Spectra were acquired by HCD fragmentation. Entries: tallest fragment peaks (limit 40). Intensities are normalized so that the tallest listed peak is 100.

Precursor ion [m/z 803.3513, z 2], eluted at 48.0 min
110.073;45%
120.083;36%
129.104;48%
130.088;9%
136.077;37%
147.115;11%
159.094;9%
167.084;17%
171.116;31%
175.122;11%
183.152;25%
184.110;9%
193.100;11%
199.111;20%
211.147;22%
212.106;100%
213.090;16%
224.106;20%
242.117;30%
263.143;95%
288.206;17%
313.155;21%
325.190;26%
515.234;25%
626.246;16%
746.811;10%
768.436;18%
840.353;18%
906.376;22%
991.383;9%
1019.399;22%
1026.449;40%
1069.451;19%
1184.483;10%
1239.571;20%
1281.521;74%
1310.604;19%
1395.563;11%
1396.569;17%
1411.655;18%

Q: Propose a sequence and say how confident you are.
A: IPNPDYFEDDHPF
Estimated probability: 0.99

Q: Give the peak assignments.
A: {"imm(H)": 110.073, "imm(F)": 120.083, "imm(Y)": 136.077, "a2": 183.152, "int. PN-28": 184.110, "b2": 211.147, "int. PN": 212.106, "int. PD": 213.090, "y2": 263.143, "b3": 325.190, "y4": 515.234, "y12^2+": 746.811, "y7": 906.376, "y8": 1069.451, "y9": 1184.483, "y10": 1281.521, "y11": 1395.563, "y11 13C": 1396.569}